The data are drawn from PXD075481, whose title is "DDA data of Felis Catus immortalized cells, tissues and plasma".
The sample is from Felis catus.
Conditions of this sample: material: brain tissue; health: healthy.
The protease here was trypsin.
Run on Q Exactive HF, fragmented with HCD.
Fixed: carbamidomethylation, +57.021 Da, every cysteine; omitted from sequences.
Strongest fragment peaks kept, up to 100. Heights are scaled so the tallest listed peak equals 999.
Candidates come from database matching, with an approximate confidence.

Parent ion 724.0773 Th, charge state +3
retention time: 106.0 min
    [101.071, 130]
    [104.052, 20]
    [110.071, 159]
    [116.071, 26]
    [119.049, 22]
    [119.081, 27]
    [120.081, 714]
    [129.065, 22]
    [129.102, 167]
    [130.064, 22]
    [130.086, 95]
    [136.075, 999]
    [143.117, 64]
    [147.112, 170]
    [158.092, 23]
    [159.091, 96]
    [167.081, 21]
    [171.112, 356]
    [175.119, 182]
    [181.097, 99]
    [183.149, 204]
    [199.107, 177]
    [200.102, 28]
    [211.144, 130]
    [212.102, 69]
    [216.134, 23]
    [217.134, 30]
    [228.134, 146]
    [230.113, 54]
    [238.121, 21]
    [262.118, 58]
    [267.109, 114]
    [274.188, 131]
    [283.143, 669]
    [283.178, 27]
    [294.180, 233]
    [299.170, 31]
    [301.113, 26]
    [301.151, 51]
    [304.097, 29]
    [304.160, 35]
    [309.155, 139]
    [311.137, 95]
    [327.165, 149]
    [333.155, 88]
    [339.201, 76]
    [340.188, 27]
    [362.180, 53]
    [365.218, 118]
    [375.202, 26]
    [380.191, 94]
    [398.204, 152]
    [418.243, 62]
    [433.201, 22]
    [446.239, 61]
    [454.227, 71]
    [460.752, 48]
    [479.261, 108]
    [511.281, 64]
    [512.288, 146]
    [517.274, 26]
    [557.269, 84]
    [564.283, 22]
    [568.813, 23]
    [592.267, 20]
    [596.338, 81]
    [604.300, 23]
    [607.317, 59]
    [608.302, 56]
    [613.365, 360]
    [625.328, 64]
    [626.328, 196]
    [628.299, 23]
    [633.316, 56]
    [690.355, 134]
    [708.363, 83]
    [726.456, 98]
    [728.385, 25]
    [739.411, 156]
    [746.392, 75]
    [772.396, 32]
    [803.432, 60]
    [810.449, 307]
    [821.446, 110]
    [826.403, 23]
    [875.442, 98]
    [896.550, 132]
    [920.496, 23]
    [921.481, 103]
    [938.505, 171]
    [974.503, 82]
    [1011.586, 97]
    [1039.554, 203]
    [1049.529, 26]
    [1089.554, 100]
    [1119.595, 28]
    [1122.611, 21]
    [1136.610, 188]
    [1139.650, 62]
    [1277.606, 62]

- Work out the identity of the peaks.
  175.119: y1 +R, 274.188: y2 +V, 613.365: y5 +PLE, 726.456: y6 +I, 896.550: y8 +GL, 1011.586: y9 +D, 1139.650: y10 +Q, 267.109: b2 +HE, 380.191: b3 +I, 479.261: b4 +V, 607.317: b5 +Q, 304.160: b5(2+), 708.363: b6 +T, 821.446: b7 +L, 158.092: y1-17, 596.338: y5-17, 1122.611: y10-17, 362.180: b3-18, 690.355: b6-18, 803.432: b7-18, 301.113: internal QDG, 339.201: internal PLQ, 340.188: internal PLE, 454.227: internal PLQD, 101.071: imm. Q, 110.071: imm. H

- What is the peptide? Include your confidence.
  HEIVQTLPLQDGLIPLEVR (confidence 99%)
Probably mixed in: VAGMDVELTVEER (2+, m/z 724.35): 171.112: b2, 228.134: b3, 433.201: y3, 633.316: y5, 875.442: y7, 1277.606: y11